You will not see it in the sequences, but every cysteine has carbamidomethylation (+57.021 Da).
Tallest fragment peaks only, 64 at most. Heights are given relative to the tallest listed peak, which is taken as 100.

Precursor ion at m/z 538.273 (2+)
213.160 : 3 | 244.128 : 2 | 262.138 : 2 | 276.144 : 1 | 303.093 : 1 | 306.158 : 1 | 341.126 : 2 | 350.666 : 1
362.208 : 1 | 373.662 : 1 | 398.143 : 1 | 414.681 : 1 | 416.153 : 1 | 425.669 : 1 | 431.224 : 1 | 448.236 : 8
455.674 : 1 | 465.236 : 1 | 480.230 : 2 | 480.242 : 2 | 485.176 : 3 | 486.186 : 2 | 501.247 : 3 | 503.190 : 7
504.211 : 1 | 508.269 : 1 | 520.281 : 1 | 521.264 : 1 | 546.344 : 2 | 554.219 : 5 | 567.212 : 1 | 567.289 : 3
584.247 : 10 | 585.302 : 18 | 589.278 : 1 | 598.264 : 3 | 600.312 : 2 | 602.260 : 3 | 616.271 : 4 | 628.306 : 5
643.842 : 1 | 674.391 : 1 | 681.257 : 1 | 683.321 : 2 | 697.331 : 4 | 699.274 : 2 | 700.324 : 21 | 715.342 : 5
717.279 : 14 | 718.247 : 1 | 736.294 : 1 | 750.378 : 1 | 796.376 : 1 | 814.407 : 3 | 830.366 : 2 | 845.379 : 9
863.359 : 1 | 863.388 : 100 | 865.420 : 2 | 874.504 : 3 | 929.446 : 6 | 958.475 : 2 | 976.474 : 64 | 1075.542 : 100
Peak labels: 262.138 y2 +DK, 448.236 y4 +SV, 585.302 y5 +H, 700.324 y6 +D, 350.666 y6++, 863.388 y7 +Y, 976.474 y8 +L, 213.160 b2 +VL, 628.306 b5 +YDH, 715.342 b6 +S, 814.407 b7 +V, 929.446 b8 +D, 244.128 y2-H2O, 567.289 y5-H2O, 845.379 y7-H2O, 958.475 y8-H2O, 480.230 y8-NH3++, 697.331 b6-H2O, 600.312 a5, 1075.542 prec, 416.153 int(YDH), 503.190 int(YDHS)
Possible peptides:
1. VLYDHSVDK	99%
Modified residues: none
Molecular formula: C48H74N12O16
Intensity explained: 80%
Cleavages seen: 8 of 8
From protein: Multimodular transpeptidase-transglycosylase PbpX (pbpX, A0A0H3C6C5)
Residues: 496-504

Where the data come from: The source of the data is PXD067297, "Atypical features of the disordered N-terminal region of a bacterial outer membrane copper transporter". Organism: Caulobacter vibrioides NA1000. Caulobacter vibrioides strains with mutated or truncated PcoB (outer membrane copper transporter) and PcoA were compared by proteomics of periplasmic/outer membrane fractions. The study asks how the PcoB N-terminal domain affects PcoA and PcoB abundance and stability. Conditions of this sample: strain: NA1000; medium: PYE. Digestion protease: trypsin. Tandem mass spectra were obtained on timsTOF Pro.